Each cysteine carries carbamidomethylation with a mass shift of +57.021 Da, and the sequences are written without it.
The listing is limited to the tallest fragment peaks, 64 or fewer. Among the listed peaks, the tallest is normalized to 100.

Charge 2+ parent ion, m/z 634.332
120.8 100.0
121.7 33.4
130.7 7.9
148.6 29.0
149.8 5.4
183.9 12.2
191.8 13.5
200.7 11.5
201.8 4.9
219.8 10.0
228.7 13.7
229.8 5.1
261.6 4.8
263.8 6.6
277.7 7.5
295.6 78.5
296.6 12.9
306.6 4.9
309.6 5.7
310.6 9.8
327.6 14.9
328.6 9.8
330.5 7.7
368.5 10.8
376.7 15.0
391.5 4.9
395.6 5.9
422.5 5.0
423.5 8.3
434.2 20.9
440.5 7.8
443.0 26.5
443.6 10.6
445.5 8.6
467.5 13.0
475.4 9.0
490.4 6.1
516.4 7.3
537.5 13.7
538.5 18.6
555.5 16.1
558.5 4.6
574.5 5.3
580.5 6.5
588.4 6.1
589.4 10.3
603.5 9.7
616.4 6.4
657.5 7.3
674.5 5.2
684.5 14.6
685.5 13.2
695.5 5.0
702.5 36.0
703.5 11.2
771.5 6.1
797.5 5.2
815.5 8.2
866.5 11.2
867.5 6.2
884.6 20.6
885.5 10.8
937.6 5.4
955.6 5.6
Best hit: QVVIDFLSAFE - very high, 99%
Modifications: none | Molecular formula: C60H90N12O18 | Explained intensity: 30% | Backbone bonds with an ion: 6 of 10 | Protein: ATP synthase subunit alpha (A0A913X1G2) | Location: 544-554 | Stretches of unproven order: Q1-V3, S8-A9, F10-E11
Ion assignments:
ion	m/z
y2	295.6
b3-H2O	309.6
b3-NH3	310.6
b3	327.6
b4-H2O	422.5
b4-NH3	423.5
b4	440.5
b5-H2O	537.5
b5-NH3	538.5
b5	555.5
b6-H2O	684.5
y6-H2O	695.5
b6	702.5
b6 13C	703.5
b7	815.5

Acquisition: The specimen is from Exaiptasia diaphana. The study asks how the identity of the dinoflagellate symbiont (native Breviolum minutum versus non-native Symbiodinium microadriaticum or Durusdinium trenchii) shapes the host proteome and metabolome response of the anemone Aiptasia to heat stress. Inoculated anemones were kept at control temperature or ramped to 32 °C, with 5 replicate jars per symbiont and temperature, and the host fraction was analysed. The sample: material: host tissue fraction (symbionts removed). The proteins had been digested by trypsin. Run on Orbitrap Fusion Lumos, fragmented with HCD. Fragment m/z values are accurate only to about 0.5.